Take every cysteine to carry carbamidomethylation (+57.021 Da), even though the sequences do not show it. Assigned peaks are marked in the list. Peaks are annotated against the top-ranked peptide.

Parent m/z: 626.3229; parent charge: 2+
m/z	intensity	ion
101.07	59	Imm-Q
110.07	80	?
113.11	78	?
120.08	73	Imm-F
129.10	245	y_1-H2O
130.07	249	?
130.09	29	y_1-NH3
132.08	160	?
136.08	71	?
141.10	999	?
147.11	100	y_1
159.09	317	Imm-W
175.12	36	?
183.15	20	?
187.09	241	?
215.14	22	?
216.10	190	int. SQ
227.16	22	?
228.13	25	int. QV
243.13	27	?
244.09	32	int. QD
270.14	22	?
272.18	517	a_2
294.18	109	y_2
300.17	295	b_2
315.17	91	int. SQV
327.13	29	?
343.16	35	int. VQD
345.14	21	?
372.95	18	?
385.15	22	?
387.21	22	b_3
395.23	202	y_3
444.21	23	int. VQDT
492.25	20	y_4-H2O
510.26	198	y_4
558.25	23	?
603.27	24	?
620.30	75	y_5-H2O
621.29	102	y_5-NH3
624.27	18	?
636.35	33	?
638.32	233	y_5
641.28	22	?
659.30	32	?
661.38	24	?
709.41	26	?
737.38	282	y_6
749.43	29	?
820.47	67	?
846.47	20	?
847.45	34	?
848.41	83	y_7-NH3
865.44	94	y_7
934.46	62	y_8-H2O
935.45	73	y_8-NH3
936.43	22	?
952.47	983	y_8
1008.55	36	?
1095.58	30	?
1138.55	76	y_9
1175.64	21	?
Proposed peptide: LWSQVQDTFK
Confidence: 99%
Matched intensity: 64%
Cleavages seen: 9 of 9
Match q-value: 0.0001
Observed mass: 1250.631 Da

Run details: Proteins were cut into peptides with trypsin. Spectra from Q Exactive.